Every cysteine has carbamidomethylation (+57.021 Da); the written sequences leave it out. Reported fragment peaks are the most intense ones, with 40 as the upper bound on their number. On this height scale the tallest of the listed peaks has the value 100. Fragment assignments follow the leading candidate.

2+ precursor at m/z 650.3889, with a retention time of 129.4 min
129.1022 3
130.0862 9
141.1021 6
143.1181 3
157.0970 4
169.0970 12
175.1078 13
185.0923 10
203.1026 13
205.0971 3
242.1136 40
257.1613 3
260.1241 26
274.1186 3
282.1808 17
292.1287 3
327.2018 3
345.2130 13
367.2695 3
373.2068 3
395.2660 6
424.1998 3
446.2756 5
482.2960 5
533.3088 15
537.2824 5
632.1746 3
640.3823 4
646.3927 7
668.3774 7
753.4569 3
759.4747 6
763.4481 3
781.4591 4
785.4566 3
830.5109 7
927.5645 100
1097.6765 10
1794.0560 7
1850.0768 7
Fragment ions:
129.10 → y1-18
130.09 → y1-17
141.10 → internal-PA-28
169.10 → internal-PA
175.11 → a2
185.09 → b2-18
203.10 → b2
242.11 → b3-18
260.12 → b3
274.12 → internal-SW
282.18 → internal-LPA
345.21 → a4
373.21 → b4
395.27 → internal-LPAL
446.28 → y3
482.30 → internal-PALIS
533.31 → y4
646.39 → y5
668.38 → internal-PALISW
759.47 → y6
830.51 → y7
927.56 → y8
1097.68 → y10
Candidate sequences:
1. TTGLPALISWIK, probability 99%
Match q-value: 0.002
Observed mass: 1298.763 Da
Termini: one end was not made by the enzyme
Order taken from the database: W10-K12

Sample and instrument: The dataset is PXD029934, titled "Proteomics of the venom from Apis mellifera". Sample species: Apis mellifera. The proteins had been digested by trypsin. Measurements were performed with Q Exactive HF-X as the instrument.